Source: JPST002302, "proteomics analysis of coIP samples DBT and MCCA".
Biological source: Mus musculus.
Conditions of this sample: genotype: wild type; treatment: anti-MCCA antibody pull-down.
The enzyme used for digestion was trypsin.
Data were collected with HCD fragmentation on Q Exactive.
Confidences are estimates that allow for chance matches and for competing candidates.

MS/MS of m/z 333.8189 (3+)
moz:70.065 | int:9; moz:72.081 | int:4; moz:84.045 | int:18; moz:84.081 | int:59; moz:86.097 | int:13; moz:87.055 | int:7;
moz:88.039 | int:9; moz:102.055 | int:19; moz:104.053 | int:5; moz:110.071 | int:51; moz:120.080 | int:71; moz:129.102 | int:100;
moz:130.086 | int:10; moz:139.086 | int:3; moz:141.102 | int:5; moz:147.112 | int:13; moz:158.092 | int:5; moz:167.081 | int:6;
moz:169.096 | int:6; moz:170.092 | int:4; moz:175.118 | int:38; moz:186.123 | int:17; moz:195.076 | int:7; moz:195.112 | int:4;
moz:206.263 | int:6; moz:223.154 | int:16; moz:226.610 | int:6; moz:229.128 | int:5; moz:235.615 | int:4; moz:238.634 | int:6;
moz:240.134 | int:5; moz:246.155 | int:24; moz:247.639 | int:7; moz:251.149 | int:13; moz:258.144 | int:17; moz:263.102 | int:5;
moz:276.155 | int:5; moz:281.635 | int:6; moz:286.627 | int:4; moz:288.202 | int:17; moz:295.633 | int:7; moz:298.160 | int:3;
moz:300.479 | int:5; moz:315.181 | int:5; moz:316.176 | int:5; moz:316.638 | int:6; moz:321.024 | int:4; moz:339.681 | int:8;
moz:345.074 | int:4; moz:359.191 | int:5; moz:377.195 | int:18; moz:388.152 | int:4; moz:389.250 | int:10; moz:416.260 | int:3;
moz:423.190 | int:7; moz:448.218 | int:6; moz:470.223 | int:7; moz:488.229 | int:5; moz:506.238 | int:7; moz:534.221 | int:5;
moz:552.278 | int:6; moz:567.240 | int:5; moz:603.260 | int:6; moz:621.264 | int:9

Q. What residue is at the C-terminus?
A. It is lysine (K).

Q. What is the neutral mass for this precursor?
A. It comes to 998.435 Da, via (m/z − 1.00728) × 3.

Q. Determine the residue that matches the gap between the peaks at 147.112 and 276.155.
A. The separation is 129.043, consistent with glutamate (E) at residue mass 129.043.

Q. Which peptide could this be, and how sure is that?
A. {"GKFDEM[Oxidation]EK": "almost certain"}

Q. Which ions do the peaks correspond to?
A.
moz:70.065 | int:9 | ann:unassigned; moz:72.081 | int:4 | ann:unassigned; moz:84.045 | int:18 | ann:imm. E-18; moz:84.081 | int:59 | ann:imm. K-17; moz:86.097 | int:13 | ann:unassigned; moz:87.055 | int:7 | ann:unassigned;
moz:88.039 | int:9 | ann:imm. D; moz:102.055 | int:19 | ann:imm. E; moz:104.053 | int:5 | ann:imm. M; moz:110.071 | int:51 | ann:unassigned; moz:120.080 | int:71 | ann:imm. F; moz:129.102 | int:100 | ann:y1-18;
moz:130.086 | int:10 | ann:y1-17; moz:139.086 | int:3 | ann:unassigned; moz:141.102 | int:5 | ann:unassigned; moz:147.112 | int:13 | ann:y1; moz:158.092 | int:5 | ann:b3-18^2+; moz:167.081 | int:6 | ann:unassigned;
moz:169.096 | int:6 | ann:b2-17; moz:170.092 | int:4 | ann:unassigned; moz:175.118 | int:38 | ann:unassigned; moz:186.123 | int:17 | ann:b2; moz:195.076 | int:7 | ann:unassigned; moz:195.112 | int:4 | ann:unassigned;
moz:206.263 | int:6 | ann:unassigned; moz:223.154 | int:16 | ann:unassigned; moz:226.610 | int:6 | ann:unassigned; moz:229.128 | int:5 | ann:unassigned; moz:235.615 | int:4 | ann:unassigned; moz:238.634 | int:6 | ann:unassigned;
moz:240.134 | int:5 | ann:unassigned; moz:246.155 | int:24 | ann:unassigned; moz:247.639 | int:7 | ann:unassigned; moz:251.149 | int:13 | ann:unassigned; moz:258.144 | int:17 | ann:y2-18; moz:263.102 | int:5 | ann:unassigned;
moz:276.155 | int:5 | ann:y2; moz:281.635 | int:6 | ann:unassigned; moz:286.627 | int:4 | ann:unassigned; moz:288.202 | int:17 | ann:unassigned; moz:295.633 | int:7 | ann:unassigned; moz:298.160 | int:3 | ann:unassigned;
moz:300.479 | int:5 | ann:unassigned; moz:315.181 | int:5 | ann:b3-18; moz:316.176 | int:5 | ann:unassigned; moz:316.638 | int:6 | ann:unassigned; moz:321.024 | int:4 | ann:unassigned; moz:339.681 | int:8 | ann:unassigned;
moz:345.074 | int:4 | ann:unassigned; moz:359.191 | int:5 | ann:y3-64; moz:377.195 | int:18 | ann:unassigned; moz:388.152 | int:4 | ann:unassigned; moz:389.250 | int:10 | ann:unassigned; moz:416.260 | int:3 | ann:unassigned;
moz:423.190 | int:7 | ann:y3; moz:448.218 | int:6 | ann:b4; moz:470.223 | int:7 | ann:unassigned; moz:488.229 | int:5 | ann:unassigned; moz:506.238 | int:7 | ann:unassigned; moz:534.221 | int:5 | ann:y4-18;
moz:552.278 | int:6 | ann:unassigned; moz:567.240 | int:5 | ann:unassigned; moz:603.260 | int:6 | ann:y5-64; moz:621.264 | int:9 | ann:unassigned

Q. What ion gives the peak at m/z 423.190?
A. m/z 423.190 is labelled y3, which refers to the last 3 residues (MEK), charge 1+.

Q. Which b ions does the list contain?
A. b2 and b4.

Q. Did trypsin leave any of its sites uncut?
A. 1: after K2.